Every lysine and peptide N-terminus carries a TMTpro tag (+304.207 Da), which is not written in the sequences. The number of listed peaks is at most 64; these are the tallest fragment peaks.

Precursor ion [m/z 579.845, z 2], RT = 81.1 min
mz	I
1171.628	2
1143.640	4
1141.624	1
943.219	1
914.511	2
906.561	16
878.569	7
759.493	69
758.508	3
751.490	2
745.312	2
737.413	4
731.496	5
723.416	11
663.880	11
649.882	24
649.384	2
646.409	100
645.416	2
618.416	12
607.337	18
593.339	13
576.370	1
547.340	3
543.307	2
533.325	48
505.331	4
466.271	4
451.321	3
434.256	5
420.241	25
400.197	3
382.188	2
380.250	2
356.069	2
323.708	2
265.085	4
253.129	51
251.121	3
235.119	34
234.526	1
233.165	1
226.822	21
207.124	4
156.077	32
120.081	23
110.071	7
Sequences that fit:
* DLIIFPH	high
Molecular formula: C50[13C]7H88N10[15N]2O13
Backbone bonds with an ion: 6 of 6
Protein: Lon protease (lon, Q6MH16)
Position in protein: 16-22
Peptide ends: one end was not made by the enzyme
Peaks accounted for:
* 110.071 = immonium H
* 120.081 = immonium F
* 156.077 = y1
* 235.119 = y2-H2O
* 253.129 = y2
* 382.188 = y3-H2O
* 400.197 = y3
* 420.241 = b1
* 505.331 = a2
* 533.325 = b2
* 618.416 = a3
* 646.409 = b3
* 731.496 = a4
* 759.493 = b4
* 878.569 = a5
* 906.561 = b5

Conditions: Proteolysis: trypsin. Spectrometer: Orbitrap Fusion Lumos.